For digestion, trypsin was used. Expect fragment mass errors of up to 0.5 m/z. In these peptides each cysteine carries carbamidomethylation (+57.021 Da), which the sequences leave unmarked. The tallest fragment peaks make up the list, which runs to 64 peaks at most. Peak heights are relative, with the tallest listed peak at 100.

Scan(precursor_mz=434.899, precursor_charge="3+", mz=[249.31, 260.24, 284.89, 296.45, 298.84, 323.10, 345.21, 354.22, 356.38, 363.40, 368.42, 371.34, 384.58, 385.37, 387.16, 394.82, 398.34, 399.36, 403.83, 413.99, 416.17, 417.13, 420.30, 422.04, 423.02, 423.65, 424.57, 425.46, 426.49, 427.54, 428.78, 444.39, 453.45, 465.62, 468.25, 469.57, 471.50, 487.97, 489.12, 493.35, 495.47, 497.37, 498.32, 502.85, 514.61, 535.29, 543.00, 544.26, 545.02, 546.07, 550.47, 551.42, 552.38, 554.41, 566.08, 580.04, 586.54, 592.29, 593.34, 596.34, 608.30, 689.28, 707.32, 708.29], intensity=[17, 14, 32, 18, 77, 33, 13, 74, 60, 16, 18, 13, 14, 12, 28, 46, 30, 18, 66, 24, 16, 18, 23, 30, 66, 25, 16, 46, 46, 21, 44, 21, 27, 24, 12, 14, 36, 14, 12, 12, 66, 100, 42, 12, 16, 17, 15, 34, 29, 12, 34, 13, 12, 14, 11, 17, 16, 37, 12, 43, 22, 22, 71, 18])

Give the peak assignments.
420.30 = y4; 535.29 = y5 +D; 592.29 = y6 +G; 707.32 = y7 +D; 354.22 = y7^2; 403.83 = y8^2 +V; 453.45 = y9^2 +V; 502.85 = y10^2 +V; 398.34 = b4; 497.37 = b5 +V; 249.31 = b5^2; 596.34 = b6 +V; 298.84 = b6^2; 356.38 = b7^2 +D; 550.47 = b11^2; 498.32 = b5 13C; 593.34 = y6 13C; 708.29 = y7 13C

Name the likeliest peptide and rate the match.
AKVVVVDGDTDGK
Estimated confidence: confident

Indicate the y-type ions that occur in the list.
y4, y5, y6, y7, y8, y9 and y10.

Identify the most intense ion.
For m/z 497.37, the assignment is b5: the first 5 residues (AKVVV), charge 1+.